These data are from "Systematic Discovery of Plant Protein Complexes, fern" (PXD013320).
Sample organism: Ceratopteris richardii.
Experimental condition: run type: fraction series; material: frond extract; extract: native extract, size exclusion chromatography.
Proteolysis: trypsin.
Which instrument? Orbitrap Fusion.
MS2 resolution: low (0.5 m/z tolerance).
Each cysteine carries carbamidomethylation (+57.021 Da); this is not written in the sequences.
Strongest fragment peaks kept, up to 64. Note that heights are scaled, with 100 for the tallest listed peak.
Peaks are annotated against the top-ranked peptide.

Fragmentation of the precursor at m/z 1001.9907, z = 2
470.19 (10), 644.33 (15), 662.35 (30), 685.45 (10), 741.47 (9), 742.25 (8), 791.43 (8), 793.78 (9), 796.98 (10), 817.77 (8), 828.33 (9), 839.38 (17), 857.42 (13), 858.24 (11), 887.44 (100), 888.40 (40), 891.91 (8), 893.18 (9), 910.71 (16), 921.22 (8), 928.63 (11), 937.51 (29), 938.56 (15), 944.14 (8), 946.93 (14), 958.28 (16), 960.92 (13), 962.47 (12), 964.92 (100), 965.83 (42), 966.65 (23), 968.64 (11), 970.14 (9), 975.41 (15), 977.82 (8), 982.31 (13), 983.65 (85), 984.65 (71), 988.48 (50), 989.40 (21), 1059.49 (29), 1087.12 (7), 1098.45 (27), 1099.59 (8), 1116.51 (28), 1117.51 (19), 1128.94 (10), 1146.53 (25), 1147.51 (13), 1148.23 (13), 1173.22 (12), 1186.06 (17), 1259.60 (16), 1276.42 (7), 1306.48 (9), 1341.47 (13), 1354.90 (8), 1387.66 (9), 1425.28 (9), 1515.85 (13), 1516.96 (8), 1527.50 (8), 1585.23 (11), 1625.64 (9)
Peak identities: {"y6": 662.35, "y8 +PQ": 887.44, "y9 +T": 988.48, "y10 +A": 1059.49, "y11 +S": 1146.53, "y12 +L": 1259.60, "y13 +Q": 1387.66, "y14 +Q": 1515.85, "y15++ +A": 793.78, "y18++ +GMV": 937.51, "b8": 857.42, "b11 +SAT": 1116.51, "y6-H2O": 644.33, "b5-H2O": 470.19, "b8-H2O": 839.38, "b11-H2O": 1098.45, "y8 M+1": 888.40, "y9 M+1": 989.40, "b11-H2O M+1": 1099.59, "b11 M+1": 1117.51, "y11 M+1": 1147.51, "y14 M+1": 1516.96}
Proposed peptide: EGMVAQQLSATPQPSTTEK (almost certain)
Mods: none
Formula: C83H139N23O32S
Cleavages seen: 10 of 18
Source protein: Importin subunit alpha (KP509_02G072800, A0A8T2VEX8)
Protein positions: 51-69
Taxon: Ceratopteris richardii
Observed mass: 2001.967 Da